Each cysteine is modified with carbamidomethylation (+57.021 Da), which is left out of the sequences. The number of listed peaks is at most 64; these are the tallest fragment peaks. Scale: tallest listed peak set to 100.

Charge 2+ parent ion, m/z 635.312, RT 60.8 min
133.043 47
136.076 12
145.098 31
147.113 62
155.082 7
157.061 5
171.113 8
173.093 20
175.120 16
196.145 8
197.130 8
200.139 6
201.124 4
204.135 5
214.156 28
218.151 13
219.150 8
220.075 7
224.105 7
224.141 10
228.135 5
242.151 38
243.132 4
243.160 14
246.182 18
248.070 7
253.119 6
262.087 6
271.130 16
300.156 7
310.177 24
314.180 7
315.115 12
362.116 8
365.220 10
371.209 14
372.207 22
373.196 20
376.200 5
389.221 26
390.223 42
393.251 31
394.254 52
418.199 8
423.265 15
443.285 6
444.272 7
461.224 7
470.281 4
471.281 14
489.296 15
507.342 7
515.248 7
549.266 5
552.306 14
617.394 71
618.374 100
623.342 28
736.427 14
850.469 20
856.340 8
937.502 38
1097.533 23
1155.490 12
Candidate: ATCSNLAELYK - very high
Mods: only the fixed ones | Bonds covered: 9 of 10 | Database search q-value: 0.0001 | From protein: Protein windpipe (A0A8R2GCI9) | Taxon: Bombyx mori | Residues whose order the peaks leave open: A1-T2
Fragment ions:
133.043 47 immonium C(cam)
136.076 12 immonium Y
145.098 31 a2
147.113 62 y1
155.082 7 b2-H2O
157.061 5 ?
171.113 8 ?
173.093 20 b2
175.120 16 ?
196.145 8 ?
197.130 8 ?
200.139 6 ?
201.124 4 ?
204.135 5 ?
214.156 28 ?
218.151 13 ?
219.150 8 ?
220.075 7 ?
224.105 7 ?
224.141 10 ?
228.135 5 ?
242.151 38 ?
243.132 4 ?
243.160 14 ?
246.182 18 ?
248.070 7 ?
253.119 6 ?
262.087 6 ?
271.130 16 ?
300.156 7 ?
310.177 24 y2
314.180 7 ?
315.115 12 b3-H2O
362.116 8 int CSN
365.220 10 ?
371.209 14 ?
372.207 22 ?
373.196 20 ?
376.200 5 ?
389.221 26 ?
390.223 42 ?
393.251 31 ?
394.254 52 ?
418.199 8 ?
423.265 15 y3
443.285 6 ?
444.272 7 ?
461.224 7 ?
470.281 4 ?
471.281 14 ?
489.296 15 ?
507.342 7 ?
515.248 7 ?
549.266 5 y9++
552.306 14 y4
617.394 71 ?
618.374 100 ?
623.342 28 y5
736.427 14 y6
850.469 20 y7
856.340 8 ?
937.502 38 y8
1097.533 23 y9
1155.490 12 ?

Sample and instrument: Sample source (organism): Bombyx mori. Recorded for this sample: material: whole animal; time: pupa, day 3 post-pupation; stage: pupa. Enzyme used for proteolysis: trypsin. Fragmentation was carried out by HCD, with Orbitrap Exploris 480 as the instrument.